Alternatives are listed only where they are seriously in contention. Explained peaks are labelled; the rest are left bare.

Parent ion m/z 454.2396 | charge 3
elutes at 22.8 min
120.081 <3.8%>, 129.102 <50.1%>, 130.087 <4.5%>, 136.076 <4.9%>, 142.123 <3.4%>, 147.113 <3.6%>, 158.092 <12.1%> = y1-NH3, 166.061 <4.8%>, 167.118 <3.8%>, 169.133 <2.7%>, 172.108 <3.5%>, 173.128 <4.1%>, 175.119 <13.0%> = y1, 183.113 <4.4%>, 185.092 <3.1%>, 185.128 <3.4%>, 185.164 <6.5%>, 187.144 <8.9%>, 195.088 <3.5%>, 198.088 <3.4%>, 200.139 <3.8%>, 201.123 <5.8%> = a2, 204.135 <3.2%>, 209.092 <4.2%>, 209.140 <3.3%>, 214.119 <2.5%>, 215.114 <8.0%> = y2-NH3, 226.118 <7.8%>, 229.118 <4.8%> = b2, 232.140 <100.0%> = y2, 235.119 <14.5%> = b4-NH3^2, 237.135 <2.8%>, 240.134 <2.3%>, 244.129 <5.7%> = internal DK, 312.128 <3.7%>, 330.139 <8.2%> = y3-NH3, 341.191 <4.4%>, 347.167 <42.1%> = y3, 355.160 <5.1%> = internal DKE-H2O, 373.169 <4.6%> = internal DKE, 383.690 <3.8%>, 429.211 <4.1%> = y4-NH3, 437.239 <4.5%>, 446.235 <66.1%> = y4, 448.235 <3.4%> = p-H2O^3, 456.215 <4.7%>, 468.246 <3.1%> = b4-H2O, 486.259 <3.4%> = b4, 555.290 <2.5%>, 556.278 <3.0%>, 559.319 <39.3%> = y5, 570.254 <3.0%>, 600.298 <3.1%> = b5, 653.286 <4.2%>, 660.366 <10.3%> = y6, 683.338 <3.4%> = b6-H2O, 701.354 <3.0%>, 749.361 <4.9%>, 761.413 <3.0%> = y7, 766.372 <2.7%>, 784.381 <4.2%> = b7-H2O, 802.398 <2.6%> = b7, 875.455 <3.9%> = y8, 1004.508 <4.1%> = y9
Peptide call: IDKENTTIVN[+0.9840]GR (confident)
Monoisotopic mass: 1359.6994 Da; Error: -1.8 ppm; Bonds covered: 10 of 11; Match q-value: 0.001; Measured neutral mass: 1359.697 Da; Residues whose order the peaks leave open: I1-D2

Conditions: A chain-elongating enrichment culture dominated by Clostridium kluyveri was grown in batch bioreactors with ethanol as the only substrate (or with added acetate or butyrate) to test whether the catabolic stoichiometry shifts, for example to direct ethanol-to-hexanoate conversion. Whole-cell shotgun proteomics compared biomass from the inoculum with samples taken at the start of later metabolic phases of the ethanol-only batch, each injected in technical replicate. Experimental condition: organism: Clostridium kluyveri-dominated enrichment culture; material: cell pellet; medium: mineral medium. The peptides come from proteins digested with trypsin. Note that the data were acquired on Q Exactive with HCD fragmentation.